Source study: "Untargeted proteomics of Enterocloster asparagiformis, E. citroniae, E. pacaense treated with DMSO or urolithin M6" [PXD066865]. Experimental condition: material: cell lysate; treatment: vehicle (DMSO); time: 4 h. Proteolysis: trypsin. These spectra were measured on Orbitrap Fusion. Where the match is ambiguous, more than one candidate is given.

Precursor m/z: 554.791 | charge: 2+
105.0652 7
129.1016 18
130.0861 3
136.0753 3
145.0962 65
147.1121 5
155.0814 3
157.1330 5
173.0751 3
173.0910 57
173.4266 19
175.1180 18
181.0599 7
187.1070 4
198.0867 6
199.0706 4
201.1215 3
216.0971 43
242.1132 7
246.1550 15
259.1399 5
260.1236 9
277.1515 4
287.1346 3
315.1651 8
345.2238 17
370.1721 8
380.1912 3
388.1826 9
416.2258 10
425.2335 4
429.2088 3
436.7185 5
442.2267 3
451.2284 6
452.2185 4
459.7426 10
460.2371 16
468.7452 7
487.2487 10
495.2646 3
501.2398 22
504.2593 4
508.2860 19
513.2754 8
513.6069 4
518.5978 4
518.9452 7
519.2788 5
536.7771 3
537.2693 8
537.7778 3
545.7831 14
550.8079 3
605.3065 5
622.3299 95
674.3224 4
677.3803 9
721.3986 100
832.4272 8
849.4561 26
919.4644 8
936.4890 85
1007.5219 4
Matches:
1) TASQVNYVAR (99%)
PTMs: none | Molecular formula: C47H77N15O16 | Calculated mass: 1107.5673 Da | Bond coverage: 9 of 9 | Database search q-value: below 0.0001
Peaks accounted for: y6 at 721.40, y5 at 622.33, y8 at 936.49, a2 at 145.10, b2 at 173.09, int SQ at 216.10, y7 at 849.46, y4 at 508.29, y1 at 175.12, y3 at 345.22, y8-NH3 2+ at 460.24, y2 at 246.16, prec-H2O 2+ at 545.78, b5 at 487.25, y8-H2O 2+ at 459.74, b4 at 388.18, b3 at 260.12, int SQV at 315.17, y7-NH3 at 832.43, b4-H2O at 370.17, y8-NH3 at 919.46, y8 2+ at 468.75, b3-H2O at 242.11, int SQ-H2O at 198.09, y5-NH3 at 605.31, y7 2+ at 425.23, y9 2+ at 504.26, y9 at 1007.52, y9-H2O 2+ at 495.26, int ASQ at 287.13, int SQVN at 429.21, imm. Y at 136.08, b2-H2O at 155.08